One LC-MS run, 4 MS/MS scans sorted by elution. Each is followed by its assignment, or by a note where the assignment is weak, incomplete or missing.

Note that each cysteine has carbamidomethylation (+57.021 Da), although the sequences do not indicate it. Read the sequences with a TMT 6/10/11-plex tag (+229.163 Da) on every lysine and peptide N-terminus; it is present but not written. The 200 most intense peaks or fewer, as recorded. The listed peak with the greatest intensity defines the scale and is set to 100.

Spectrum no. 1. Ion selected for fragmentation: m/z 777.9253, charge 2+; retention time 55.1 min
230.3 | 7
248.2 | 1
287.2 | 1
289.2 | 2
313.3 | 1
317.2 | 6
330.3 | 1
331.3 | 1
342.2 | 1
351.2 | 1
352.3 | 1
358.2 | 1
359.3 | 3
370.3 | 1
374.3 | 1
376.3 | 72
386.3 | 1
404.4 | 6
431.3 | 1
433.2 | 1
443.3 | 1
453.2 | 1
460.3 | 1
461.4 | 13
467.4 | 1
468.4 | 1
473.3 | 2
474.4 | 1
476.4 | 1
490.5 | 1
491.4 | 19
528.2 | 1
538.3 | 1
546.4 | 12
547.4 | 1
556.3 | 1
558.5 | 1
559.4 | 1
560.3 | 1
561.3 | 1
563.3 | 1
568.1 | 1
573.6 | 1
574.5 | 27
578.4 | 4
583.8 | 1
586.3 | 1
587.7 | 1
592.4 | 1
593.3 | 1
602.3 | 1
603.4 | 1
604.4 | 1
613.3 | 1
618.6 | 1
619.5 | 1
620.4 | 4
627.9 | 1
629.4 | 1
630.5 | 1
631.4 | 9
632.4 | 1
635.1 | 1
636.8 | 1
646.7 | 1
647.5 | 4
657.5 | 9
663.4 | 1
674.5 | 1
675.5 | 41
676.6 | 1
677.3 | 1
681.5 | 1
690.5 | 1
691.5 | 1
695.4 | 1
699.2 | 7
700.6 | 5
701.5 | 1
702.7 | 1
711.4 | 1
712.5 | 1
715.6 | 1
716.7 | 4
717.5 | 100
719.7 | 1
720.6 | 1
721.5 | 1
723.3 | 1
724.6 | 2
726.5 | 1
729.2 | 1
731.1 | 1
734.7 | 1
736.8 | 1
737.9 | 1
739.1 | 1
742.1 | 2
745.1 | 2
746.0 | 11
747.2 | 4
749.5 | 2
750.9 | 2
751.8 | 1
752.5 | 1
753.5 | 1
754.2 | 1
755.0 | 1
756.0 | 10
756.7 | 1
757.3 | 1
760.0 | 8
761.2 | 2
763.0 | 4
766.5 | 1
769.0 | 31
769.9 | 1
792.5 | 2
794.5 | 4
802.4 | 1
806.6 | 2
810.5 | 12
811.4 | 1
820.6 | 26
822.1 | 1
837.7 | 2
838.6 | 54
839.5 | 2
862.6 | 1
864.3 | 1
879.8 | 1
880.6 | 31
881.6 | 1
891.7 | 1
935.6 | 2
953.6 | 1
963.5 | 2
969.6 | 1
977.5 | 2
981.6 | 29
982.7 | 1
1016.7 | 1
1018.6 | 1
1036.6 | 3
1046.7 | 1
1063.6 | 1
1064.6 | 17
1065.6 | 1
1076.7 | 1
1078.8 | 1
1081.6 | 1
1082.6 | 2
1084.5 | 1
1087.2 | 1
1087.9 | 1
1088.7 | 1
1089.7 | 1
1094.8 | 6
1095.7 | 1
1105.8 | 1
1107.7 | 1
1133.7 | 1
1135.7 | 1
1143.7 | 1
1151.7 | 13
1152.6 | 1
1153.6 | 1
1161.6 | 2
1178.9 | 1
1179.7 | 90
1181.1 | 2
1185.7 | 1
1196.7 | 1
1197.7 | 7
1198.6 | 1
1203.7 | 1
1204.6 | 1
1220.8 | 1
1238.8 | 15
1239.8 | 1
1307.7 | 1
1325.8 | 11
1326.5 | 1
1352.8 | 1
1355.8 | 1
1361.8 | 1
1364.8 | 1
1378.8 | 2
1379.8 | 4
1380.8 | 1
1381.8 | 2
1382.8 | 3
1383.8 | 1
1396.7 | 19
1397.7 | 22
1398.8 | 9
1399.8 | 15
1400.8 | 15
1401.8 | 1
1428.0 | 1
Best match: SSGLTYPEDK (near certain)
Theoretical neutral mass: 1553.8343 Da; Protein: E3 ubiquitin-protein ligase UBR3 (UBR3, Q6ZT12); Position in protein: 302-311
What each peak is: 717.5 is y4 | 1179.7 is b9 | 376.3 is a2 or y1 | 838.6 is b6 | 675.5 is b5 | 769.0 is parent-H2O^2 | 880.6 is y5 | 981.6 is y6 | 574.5 is b4 | 820.6 is b6-H2O | 491.4 is y2 | 1064.6 is b8 | 1238.8 is y9 | 1151.7 is y8 | 461.4 is b3 | 546.4 is a4 | 810.5 is a6 | 657.5 is b5-H2O | 317.2 is b1 | 404.4 is b2 | 1094.8 is y7 | 700.6 is y4-NH3 | 647.5 is a5 | 620.4 is y3 | 359.3 is y1-NH3 | 1036.6 is a8 | 839.5 is b6 iso1 | 1161.6 is b9-H2O | 935.6 is b7 | 1065.6 is b8 iso1 | 982.7 is y6 iso1 | 881.6 is y5 iso1 | 1239.8 is y9 iso1 | 676.6 is b5 iso1 | 1152.6 is y8 iso1 | 701.5 is y4-NH3 iso1 | 1095.7 is y7 iso1

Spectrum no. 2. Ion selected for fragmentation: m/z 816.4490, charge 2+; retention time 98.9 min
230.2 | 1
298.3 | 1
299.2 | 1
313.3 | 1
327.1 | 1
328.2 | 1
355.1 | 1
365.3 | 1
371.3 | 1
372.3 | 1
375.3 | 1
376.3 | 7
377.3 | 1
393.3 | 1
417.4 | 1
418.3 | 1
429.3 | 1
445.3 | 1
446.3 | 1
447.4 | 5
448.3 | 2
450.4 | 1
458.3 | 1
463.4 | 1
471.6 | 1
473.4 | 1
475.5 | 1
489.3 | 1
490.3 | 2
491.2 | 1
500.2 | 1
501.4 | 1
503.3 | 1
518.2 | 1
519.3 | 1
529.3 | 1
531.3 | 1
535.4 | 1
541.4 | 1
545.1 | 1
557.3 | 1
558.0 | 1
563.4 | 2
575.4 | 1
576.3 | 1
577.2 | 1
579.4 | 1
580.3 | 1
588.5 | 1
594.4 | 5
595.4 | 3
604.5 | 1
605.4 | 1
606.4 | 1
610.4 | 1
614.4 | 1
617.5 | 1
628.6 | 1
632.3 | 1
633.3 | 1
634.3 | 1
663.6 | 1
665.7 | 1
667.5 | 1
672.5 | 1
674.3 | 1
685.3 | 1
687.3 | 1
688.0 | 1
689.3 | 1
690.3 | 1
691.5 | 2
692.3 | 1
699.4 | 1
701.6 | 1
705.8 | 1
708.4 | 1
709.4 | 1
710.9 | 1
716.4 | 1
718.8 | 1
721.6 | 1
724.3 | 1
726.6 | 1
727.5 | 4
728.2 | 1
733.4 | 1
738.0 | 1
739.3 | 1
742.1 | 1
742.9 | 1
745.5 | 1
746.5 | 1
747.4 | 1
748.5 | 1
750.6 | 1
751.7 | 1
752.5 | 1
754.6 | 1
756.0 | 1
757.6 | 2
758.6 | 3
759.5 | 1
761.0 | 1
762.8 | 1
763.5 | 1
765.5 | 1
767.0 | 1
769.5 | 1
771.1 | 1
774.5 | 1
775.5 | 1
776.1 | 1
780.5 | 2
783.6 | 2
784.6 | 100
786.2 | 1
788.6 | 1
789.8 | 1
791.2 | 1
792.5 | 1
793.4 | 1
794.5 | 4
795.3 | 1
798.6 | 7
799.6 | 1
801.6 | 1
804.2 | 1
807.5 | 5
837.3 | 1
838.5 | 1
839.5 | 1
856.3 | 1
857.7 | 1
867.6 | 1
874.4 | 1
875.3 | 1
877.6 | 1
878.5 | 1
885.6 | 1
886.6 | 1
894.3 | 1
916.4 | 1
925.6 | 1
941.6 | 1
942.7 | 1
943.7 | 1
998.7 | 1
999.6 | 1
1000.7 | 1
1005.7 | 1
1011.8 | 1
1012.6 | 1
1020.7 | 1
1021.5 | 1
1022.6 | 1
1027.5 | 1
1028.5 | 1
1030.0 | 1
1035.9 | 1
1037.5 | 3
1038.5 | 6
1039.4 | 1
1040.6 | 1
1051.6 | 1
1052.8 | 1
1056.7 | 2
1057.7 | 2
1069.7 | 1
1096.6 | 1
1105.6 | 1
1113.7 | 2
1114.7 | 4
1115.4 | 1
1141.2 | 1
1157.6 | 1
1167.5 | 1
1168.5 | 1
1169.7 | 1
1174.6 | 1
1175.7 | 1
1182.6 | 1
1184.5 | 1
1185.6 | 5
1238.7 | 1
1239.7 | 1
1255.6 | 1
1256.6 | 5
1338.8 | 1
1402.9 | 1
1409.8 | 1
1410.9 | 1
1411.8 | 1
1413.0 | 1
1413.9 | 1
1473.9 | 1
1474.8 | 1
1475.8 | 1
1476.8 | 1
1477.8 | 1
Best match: YGIQM(+15.99)PSFSK (likely); alternatively FEFQADAFAK (long shot)
What each peak is for the first candidate: 376.3 is y1 | 807.5 is parent-H2O^2 | 1256.6 is b9 | 794.5 is y5 | 691.5 is b4 | 377.3 is y1 iso1 | 692.3 is b4 iso1

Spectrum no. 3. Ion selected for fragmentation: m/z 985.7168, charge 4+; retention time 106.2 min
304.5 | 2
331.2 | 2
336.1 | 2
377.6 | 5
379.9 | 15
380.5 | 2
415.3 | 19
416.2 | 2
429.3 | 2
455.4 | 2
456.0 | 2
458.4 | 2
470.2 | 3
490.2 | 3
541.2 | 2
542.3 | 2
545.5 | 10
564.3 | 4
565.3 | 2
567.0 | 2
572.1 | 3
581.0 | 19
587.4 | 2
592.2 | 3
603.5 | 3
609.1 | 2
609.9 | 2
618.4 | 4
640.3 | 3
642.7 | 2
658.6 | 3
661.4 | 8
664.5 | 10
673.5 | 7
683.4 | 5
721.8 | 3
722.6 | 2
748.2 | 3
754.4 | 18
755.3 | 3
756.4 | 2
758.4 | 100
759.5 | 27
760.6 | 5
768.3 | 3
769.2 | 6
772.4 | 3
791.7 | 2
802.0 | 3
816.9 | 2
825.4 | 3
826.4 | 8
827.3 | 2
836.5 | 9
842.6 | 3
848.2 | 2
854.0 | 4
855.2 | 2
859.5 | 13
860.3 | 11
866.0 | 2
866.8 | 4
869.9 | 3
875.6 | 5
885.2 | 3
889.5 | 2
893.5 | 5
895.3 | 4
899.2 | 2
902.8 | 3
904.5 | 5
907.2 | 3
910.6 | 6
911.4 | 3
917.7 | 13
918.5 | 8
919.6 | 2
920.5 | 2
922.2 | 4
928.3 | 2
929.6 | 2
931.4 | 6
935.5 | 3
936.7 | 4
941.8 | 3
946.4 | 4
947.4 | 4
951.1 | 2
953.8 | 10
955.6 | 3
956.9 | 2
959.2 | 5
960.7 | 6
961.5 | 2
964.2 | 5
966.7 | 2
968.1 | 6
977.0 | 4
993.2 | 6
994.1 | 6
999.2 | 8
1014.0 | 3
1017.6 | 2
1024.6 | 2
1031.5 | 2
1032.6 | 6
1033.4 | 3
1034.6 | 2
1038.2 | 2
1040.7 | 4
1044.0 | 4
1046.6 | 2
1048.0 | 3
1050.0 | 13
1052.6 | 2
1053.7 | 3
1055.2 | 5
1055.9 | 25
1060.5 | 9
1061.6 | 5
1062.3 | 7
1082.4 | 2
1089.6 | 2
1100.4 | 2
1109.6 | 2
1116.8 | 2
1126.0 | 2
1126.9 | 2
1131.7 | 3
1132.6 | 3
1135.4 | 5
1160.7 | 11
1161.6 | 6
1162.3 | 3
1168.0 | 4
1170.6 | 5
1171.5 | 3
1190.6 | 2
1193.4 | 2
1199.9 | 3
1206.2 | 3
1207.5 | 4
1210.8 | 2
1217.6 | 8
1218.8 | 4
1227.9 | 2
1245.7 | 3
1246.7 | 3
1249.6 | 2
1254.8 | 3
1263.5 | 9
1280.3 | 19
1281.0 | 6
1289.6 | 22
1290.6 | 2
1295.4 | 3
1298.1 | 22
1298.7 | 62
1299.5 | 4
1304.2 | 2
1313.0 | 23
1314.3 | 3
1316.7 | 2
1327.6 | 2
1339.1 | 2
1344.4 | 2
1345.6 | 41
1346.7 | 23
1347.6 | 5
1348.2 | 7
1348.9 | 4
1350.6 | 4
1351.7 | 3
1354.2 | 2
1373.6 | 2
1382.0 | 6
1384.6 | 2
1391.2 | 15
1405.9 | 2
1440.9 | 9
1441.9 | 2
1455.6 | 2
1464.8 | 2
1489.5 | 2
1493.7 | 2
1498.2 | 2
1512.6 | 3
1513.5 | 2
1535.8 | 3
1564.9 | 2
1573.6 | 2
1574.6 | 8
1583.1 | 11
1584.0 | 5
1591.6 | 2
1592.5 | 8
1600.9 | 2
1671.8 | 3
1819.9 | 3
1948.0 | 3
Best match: GQPGNAYDGAGQPSAAYLSM(+15.99)SQGAVANANSTPPPYER (near certain)
Theoretical neutral mass: 3938.8332 Da; Protein: RNA-binding protein 14 (RBM14, Q96PK6); Position in protein: 542-578
What each peak is: 758.4 is y6 | 1345.6 is b12 | 759.5 is y6 iso1 | 1346.7 is b12 iso1 | 1313.0 is b25^2 | 1298.1 is y25^2 | 415.3 is b2 | 581.0 is b10^2 | 754.4 is b6 | 379.9 is y6^2 | 859.5 is y7 | 1160.7 is b10 | 953.8 is y18^2 | 545.5 is b9^2 | 836.5 is y16^2 or b16^2 | 1440.9 is b28^2 | 1263.5 is b24^2 | 1060.5 is y9 | 1217.6 is b11 | 661.4 is y5 | 1032.6 is b8 | 683.4 is b5 | 1170.6 is y22^2 | 564.3 is y4 | 755.3 is b6 iso1 | 1948.0 is b18 | 1245.7 is y11 | 1033.4 is b8 iso1 | 1246.7 is y11 iso1 | 1131.7 is y10 | 1206.2 is y23^2 | 1316.7 is y12 | 416.2 is b2 iso1 | 565.3 is y4 iso1

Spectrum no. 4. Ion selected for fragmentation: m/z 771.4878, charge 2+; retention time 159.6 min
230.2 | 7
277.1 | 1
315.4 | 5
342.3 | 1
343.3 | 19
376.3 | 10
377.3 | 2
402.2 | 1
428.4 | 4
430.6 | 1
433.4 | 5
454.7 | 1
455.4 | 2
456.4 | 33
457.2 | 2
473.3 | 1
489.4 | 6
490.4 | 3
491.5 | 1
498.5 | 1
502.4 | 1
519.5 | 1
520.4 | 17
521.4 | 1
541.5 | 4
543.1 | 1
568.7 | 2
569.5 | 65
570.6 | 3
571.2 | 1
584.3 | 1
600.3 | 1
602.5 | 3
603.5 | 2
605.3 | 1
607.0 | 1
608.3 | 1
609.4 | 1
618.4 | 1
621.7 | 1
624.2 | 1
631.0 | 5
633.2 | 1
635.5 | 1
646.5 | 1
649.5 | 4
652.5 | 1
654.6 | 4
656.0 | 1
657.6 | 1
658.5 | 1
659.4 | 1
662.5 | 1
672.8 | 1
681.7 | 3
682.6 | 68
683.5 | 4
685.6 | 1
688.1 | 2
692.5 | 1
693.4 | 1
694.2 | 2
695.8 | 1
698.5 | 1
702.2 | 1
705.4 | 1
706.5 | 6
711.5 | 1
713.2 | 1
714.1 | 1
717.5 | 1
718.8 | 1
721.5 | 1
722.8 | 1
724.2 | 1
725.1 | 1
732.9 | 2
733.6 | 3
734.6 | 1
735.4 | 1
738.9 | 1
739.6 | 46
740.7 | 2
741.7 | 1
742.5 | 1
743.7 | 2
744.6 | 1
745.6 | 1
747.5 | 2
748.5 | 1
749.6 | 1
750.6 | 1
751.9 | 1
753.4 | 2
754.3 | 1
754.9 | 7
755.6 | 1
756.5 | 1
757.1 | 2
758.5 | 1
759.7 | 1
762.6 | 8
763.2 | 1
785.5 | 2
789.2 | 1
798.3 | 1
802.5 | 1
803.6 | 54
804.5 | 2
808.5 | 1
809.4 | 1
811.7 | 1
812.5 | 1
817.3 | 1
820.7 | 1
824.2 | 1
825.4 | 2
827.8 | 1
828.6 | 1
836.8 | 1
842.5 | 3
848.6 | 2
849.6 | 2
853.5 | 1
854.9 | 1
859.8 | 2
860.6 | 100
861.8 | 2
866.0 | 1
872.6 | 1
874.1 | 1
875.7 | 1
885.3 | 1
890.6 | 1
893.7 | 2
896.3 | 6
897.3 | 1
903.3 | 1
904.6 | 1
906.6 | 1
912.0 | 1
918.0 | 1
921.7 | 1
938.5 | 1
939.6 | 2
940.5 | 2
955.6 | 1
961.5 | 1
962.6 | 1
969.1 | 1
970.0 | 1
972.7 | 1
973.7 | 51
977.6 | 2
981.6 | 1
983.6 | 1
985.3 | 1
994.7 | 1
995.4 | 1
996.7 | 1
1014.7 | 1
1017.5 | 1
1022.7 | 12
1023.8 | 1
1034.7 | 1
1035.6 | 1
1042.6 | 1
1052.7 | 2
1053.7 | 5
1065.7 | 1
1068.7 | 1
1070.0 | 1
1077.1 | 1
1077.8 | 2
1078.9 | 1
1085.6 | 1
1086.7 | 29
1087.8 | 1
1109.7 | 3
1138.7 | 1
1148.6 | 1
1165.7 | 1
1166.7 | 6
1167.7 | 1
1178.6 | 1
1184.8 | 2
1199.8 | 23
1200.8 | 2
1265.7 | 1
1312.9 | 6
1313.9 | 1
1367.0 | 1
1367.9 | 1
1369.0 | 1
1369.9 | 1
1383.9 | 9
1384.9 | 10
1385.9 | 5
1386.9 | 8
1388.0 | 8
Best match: LLLLGPGESGK (near certain)
Theoretical neutral mass: 1540.9594 Da; Protein: Guanine nucleotide-binding protein subunit alpha-15 (GNA15, P30679); Position in protein: 45-55
What each peak is: 860.6 is y7 | 682.6 is b4 | 569.5 is b3 | 803.6 is y6 | 973.7 is y8 | 739.6 is b5 | 456.4 is b2 | 1086.7 is y9 | 1199.8 is y10 | 343.3 is b1 | 520.4 is y3 | 1022.7 is b8 | 376.3 is y1 | 762.6 is parent-H2O^2 | 1166.7 is b10 | 706.5 is y5 | 315.4 is a1 | 433.4 is y2 | 541.5 is a3 | 649.5 is y4 | 683.5 is b4 iso1 | 428.4 is a2 | 654.6 is a4 | 1109.7 is b9 | 842.5 is y7-H2O | 570.6 is b3 iso1 | 804.5 is y6 iso1 | 740.7 is b5 iso1 | 893.7 is b7 | 377.3 is y1 iso1 | 1200.8 is y10 iso1 | 457.2 is b2 iso1 | 1023.8 is b8 iso1 | 1087.8 is y9 iso1 | 521.4 is y3 iso1 | 1167.7 is b10 iso1

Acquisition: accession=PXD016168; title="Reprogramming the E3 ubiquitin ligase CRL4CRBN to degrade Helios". The sample was sourced from Homo sapiens. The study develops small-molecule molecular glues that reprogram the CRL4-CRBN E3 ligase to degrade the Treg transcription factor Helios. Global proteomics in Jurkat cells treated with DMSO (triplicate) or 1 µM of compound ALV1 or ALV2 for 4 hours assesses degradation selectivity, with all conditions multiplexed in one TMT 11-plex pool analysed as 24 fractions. Experimental condition: run type: fraction series; strain: Jurkat; material: cells; health: T-cell acute lymphoblastic leukemia cell line; time: 4 hours; tmt channels: vehicle (DMSO) x3, ALV1 1 µM, ALV2 1 µM; fraction: 19. Peptides were produced with trypsin as the protease. For these measurements the instrument was Orbitrap Fusion Lumos and fragmentation was done by CID. Expect fragment mass errors of up to 0.5 m/z.